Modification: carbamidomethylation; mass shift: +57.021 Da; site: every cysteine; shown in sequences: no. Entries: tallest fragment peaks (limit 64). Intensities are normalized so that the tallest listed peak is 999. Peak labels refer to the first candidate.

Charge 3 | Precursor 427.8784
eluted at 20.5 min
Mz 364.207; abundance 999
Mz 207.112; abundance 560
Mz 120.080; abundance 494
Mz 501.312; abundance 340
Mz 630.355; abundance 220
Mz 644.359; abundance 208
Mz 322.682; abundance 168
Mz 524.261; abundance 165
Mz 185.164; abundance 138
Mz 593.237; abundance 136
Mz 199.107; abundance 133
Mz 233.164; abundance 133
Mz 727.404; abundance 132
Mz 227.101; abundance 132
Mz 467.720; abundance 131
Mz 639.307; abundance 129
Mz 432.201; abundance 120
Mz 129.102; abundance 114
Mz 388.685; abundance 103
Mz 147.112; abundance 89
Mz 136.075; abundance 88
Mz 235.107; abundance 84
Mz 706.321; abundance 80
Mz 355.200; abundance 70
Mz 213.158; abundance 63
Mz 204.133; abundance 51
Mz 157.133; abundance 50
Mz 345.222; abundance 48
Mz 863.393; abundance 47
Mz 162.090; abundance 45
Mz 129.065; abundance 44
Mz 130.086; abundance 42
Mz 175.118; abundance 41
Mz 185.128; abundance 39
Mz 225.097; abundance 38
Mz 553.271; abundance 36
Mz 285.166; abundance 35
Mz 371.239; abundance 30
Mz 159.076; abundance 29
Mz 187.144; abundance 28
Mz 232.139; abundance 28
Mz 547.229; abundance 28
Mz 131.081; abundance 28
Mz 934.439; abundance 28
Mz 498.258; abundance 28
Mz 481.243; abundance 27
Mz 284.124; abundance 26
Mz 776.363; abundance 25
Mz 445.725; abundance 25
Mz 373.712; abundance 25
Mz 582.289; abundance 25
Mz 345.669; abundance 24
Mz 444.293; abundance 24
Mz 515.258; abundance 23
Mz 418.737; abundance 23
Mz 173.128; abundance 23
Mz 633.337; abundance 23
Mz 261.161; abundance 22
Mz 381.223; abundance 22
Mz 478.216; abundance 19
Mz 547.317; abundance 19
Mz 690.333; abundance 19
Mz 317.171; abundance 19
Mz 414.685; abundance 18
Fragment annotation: 147.112 -> y1, 204.133 -> y2, 582.289 -> y5, 639.307 -> y6, 776.363 -> y7, 388.685 -> y7++, 934.439 -> y9, 467.720 -> y9++, 524.261 -> y10++, 235.107 -> b2, 863.393 -> b8, 432.201 -> b8++, 129.102 -> y1-H2O, 130.086 -> y1-NH3, 515.258 -> y10-H2O++, 207.112 -> a2, 120.080 -> imm. F, 136.075 -> imm. Y
Interpretation: SFLASHGYNTGK (0.99)
Formula: C57H84N16O18 | Theoretical neutral mass: 1280.6149 Da | Explained intensity: 37% | Backbone bonds with an ion: 8 of 11 | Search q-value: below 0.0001 | Protein's organism: Caenorhabditis elegans | Observed mass: 1280.613 Da

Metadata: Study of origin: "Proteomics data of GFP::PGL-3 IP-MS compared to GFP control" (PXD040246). Source species: Caenorhabditis elegans. Cleavage enzyme: trypsin. Spectra from Orbitrap Exploris 480, fragmentation method HCD.